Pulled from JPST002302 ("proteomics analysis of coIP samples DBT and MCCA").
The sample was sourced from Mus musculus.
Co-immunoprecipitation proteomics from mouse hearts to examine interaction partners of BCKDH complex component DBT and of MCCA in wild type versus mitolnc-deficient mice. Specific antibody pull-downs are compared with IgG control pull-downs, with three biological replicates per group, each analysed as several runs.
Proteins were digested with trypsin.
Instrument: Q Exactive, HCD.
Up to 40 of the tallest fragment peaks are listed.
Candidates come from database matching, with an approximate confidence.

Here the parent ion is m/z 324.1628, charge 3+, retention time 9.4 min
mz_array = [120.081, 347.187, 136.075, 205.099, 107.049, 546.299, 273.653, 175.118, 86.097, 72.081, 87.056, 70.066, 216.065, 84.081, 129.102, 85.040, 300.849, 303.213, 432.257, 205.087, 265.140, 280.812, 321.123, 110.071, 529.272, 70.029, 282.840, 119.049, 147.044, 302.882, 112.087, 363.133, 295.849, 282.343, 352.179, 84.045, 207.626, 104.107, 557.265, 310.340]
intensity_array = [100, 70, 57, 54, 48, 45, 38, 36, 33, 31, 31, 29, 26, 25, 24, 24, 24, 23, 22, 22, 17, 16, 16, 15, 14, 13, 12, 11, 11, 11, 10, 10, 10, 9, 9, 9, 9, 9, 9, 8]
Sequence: NYFNEKR [very high]
Molecular formula: C43H63N13O13 | Monoisotopic mass: 969.4668 Da | Mass error: -0.3 ppm | Intensity explained: 51% | Backbone bonds with an ion: 5 of 6 | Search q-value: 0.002 | Protein: Small ribosomal subunit protein mS31 (Mrps31, Q61733) | Measured neutral mass: 969.467 Da
Identified fragments:
175.118 y1
303.213 y2
432.257 y3
546.299 y4
273.653 y4^2+
347.187 y5^2+
207.626 y3-H2O^2+
529.272 y4-NH3
265.140 y4-NH3^2+
87.056 a1
84.045 E-H2O immonium
84.081 K-NH3 immonium
112.087 R-NH3 immonium
120.081 F immonium
136.075 Y immonium